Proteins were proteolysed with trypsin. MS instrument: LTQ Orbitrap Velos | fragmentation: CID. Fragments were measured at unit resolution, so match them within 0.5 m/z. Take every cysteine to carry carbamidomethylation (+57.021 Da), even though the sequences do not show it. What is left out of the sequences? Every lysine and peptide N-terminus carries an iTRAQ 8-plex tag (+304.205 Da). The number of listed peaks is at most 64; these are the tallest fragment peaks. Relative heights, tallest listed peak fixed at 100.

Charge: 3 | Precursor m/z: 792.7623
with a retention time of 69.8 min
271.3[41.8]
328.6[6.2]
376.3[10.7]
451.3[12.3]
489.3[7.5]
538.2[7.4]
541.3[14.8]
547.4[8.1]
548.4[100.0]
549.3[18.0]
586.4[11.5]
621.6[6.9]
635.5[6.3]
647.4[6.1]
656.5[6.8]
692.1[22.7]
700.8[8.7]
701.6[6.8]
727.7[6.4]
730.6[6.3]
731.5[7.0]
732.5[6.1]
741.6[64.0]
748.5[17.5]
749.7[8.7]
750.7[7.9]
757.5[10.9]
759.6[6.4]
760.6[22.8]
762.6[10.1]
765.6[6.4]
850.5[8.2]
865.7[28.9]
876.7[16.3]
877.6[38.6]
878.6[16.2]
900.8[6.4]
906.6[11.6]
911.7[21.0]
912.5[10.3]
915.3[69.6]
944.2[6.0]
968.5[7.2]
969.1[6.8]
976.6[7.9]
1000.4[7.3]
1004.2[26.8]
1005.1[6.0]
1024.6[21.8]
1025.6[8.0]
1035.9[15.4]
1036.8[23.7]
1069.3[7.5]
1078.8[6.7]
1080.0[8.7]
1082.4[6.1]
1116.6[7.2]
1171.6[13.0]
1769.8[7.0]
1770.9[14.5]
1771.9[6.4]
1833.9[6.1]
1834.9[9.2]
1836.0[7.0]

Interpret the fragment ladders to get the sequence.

In neutral form, the 3+ precursor at m/z 792.7623 has a mass of 2375.265 Da.

From a start of water plus a proton (19.018), the y ions read from the C-terminal end:
y1 451.3: +432.3 = K(+304.21)
y2 548.4: +97.1 = P
y3 647.4: +99.0 = V
y4 762.6: +115.2 = D
y5 877.6: +115.0 = D
y6 976.6: +99.0 = V
The whole peptide (MH+) lies 1399.7 above the last y ion, matching a stretch of undetermined residues

b series from the N-terminal end, starting value H+ (1.007):
b? 635.5: +634.5 = a stretch of undetermined residues
b? 748.5: +113.0 = L/I
b? 911.7: +163.2 = Y
b? 1024.6: +112.9 = L/I
b? 1171.6: +147.0 = a mass that would fit F, or M(+15.99)

Given the precursor mass, the b ion at 1171.6 and the y ion at 976.6 break bonds that are 229.1 apart: maybe D + N, or Q + T; order not shown

Reading, N- to C-terminus: [gap 634.5]LYL[gap 147.0][gap 229.1]VDDVPK (unresolved stretches are given as masses). L is written for L/I.

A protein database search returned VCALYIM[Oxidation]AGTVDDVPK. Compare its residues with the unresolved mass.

[iTRAQ8plex]-VC[Carbamidomethyl]A weighs 634.342, for the gap of 634.5.
M[Oxidation] weighs 147.035, for the gap of 147.0.
AGT weighs 229.106, for the gap of 229.1.
Its calculated mass is 2375.269 Da, and the precursor gives 2375.265.

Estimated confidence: 0.99
Marked peaks: y(1) (451.3), y(2) (548.4), y(3) (647.4), y(4) (762.6), y(5) (877.6), y(6) (976.6), b(3) (635.5), b(4) (748.5), b(5) (911.7), b(6) (1024.6), b(7) (1171.6), b(7)++ (586.4), b(10)++ (700.8), b(13)++ (865.7), b(14)++ (915.3), y(8)-H2O (1116.6), b(4)-H2O (730.6), b(10)-H2O++ (692.1), b(11)-H2O++ (741.6), a(1) (376.3), y(2) isotope (549.3), b(4) isotope (749.7), y(5) isotope (878.6), b(5) isotope (912.5), b(6) isotope (1025.6)